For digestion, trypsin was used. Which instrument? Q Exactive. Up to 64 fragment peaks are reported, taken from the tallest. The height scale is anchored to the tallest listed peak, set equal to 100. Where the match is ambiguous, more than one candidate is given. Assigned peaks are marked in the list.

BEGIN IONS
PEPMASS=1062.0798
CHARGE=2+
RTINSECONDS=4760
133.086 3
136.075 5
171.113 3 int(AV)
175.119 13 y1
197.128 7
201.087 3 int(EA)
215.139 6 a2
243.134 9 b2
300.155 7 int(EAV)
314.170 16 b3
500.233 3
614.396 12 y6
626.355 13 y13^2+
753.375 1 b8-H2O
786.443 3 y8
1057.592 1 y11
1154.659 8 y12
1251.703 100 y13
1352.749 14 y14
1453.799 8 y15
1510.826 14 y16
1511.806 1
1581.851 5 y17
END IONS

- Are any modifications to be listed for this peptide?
  No modification to report.

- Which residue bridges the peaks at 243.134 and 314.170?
  gap=71.036; residue=alanine (A); residue mass=71.037

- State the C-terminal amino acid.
  The residue is arginine (R).

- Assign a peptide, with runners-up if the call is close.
  IEAVEAGTTPPTGIGDAIAALR (confidence 0.99)

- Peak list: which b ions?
  b2 and b3.

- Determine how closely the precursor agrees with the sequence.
  Referenced to the computed m/z of 1062.0708, the error is +8.5 ppm.

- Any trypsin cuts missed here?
  Count: 0.

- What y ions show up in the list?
  y1, y6, y8, y11, y12, y13, y14, y15, y16 and y17.